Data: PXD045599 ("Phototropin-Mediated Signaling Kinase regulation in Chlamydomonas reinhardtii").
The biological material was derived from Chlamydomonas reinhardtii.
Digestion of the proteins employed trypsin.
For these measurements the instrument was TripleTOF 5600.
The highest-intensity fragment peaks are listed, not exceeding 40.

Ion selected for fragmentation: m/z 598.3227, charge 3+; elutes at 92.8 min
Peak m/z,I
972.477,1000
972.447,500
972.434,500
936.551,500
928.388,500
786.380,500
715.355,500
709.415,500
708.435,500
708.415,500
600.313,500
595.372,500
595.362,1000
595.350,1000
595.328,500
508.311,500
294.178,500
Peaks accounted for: y2 +FK (294.178), y4 +TL (508.311), y5 +S (595.350), y6 +L (708.435), y8 +DL (936.551), b6 (600.313), b7 +D (715.355), b8 +A (786.380), b10 +AD (972.434)
ID: GGLRDTDAADLLSTLFK (prob. 99%)
PTMs: none
Chemical formula: C78H129N21O27
Calculated monoisotopic mass: 1791.9367 Da
Error: +5.3 ppm
Share of listed intensity explained: 50%
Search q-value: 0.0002
Source protein: acetyl-CoA C-acyltransferase (CHLRE_17g723650v5, A8J6J6)
Position in protein: 65-81
Taxon: Chlamydomonas reinhardtii
Precursor neutral mass: 1791.946 Da